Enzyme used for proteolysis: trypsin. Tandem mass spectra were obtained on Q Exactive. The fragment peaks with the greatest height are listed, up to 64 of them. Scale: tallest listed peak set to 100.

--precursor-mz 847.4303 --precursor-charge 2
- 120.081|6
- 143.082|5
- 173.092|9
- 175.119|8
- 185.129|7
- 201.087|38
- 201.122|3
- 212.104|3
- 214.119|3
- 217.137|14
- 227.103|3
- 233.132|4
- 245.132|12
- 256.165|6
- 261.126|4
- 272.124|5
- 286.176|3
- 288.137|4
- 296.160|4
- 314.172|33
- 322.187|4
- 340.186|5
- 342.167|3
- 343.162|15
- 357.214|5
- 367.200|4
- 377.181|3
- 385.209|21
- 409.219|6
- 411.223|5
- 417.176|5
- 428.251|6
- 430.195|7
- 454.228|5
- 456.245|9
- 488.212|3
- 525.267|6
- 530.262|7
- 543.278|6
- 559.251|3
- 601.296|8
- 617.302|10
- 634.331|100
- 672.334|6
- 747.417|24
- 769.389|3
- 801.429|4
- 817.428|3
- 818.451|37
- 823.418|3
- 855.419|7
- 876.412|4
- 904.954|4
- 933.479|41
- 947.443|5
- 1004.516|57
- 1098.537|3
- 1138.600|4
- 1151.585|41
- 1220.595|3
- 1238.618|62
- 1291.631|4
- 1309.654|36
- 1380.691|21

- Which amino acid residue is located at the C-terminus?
  Arginine (R)

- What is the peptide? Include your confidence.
  - AEIAASFADALPQSFR	near certain, 99%

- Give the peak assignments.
  175.119,y1 +R
322.187,y2 +F
409.219,y3 +S
634.331,y5 +PQ
747.417,y6 +L
818.451,y7 +A
933.479,y8 +D
1004.516,y9 +A
1151.585,y10 +F
1238.618,y11 +S
1309.654,y12 +A
1380.691,y13 +A
201.087,b2 +AE
314.172,b3 +I
385.209,b4 +A
456.245,b5 +A
543.278,b6 +S
876.412,b9 +FAD
947.443,b10 +A
617.302,y5-NH3
801.429,y7-NH3
296.160,b3-H2O
367.200,b4-H2O
525.267,b6-H2O
672.334,b7-H2O
173.092,a2
286.176,a3
357.214,a4
428.251,a5
143.082,int(AA)
185.129,int(IA)
256.165,int(IAA)
377.181,int(AASF)
120.081,Imm-F

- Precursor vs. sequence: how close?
  -0.6 ppm, based on a calculated m/z of 847.4308.

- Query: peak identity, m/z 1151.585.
  Peak at m/z 1151.585, assigned y10: the last 10 residues (FADALPQSFR), charge 1+.